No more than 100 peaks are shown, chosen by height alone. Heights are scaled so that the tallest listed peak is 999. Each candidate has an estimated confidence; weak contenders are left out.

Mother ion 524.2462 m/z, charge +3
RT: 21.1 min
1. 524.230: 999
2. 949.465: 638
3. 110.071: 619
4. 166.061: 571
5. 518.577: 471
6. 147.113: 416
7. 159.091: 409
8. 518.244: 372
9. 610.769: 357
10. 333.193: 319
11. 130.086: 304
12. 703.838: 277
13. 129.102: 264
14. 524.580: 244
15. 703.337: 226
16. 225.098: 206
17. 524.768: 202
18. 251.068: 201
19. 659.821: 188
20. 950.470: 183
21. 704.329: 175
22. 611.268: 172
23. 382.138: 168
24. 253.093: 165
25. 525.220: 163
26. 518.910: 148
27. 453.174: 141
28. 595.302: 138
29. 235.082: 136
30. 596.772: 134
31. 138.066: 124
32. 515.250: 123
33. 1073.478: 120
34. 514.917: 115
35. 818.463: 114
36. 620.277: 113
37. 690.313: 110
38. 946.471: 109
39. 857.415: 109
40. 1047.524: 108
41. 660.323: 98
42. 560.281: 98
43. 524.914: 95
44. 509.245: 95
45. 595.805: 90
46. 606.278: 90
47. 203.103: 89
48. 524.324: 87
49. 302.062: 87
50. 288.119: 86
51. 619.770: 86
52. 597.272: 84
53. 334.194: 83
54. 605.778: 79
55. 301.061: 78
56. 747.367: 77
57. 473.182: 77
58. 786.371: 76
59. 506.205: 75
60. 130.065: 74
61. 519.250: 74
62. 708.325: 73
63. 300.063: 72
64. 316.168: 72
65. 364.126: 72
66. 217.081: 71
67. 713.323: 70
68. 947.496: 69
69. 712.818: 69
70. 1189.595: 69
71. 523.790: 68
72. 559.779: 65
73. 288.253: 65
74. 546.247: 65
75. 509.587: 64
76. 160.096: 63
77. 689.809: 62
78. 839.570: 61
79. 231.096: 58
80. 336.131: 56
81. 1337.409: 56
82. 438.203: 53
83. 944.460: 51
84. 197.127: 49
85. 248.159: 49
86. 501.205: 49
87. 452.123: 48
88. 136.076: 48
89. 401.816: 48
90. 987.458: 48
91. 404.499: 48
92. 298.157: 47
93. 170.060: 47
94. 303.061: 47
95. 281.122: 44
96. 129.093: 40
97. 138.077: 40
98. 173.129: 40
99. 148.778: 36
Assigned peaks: 110.071 imm. H, 129.102 y1-H2O, 130.086 y1-NH3, 138.066 a1, 147.113 y1, 159.091 imm. W, 160.096 imm. W isotope, 166.061 b1, 217.081 SE internal, 225.098 a2, 235.082 b2-H2O, 253.093 b2, 288.119 SEA internal, 316.168 y2-NH3, 333.193 y2, 334.194 y2 isotope, 364.126 b3-H2O, 382.138 b3, 453.174 b4, 506.205 b5-H2O, 518.244 p-H2O+++, 518.577 p-NH3+++, 518.910 p-NH3+++ isotope, 519.250 p-NH3+++ 2nd isotope, 546.247 b10-H2O++, 559.779 y9++, 595.302 y10++, 595.805 y10++ isotope, 610.769 b11-H2O++, 611.268 b11-H2O++ isotope, 619.770 b11++, 620.277 b11++ isotope, 659.821 y11++, 660.323 y11++ isotope, 703.337 y12++, 703.838 y12++ isotope, 712.818 b12++, 713.323 b12++ isotope, 747.367 y5, 857.415 y6-H2O, 946.471 y7, 1047.524 y8, 1189.595 y10
Assignment: [Formyl]-HSEAATAQREEWK - strong
Molecular formula: C66H99N21O24 | Error: -0.3 ppm | Intensity explained: 56% | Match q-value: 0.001 | Source protein: Heterogeneous nuclear ribonucleoprotein D0 (HNRNPD, Q14103) | Residues: 86-98 | Observed mass: 1569.717 Da | Order taken from the database: A7-Q8, R9-E11

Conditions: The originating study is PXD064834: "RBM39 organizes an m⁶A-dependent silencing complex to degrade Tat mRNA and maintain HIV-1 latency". Organism(s): Homo sapiens. Sample conditions: strain: J-Lat 10.6 (latently HIV-1-infected Jurkat); material: cell lysate; extract: RNA pull-down eluate. Digestion was done with trypsin. Instrument and fragmentation method: Orbitrap Fusion Lumos, HCD.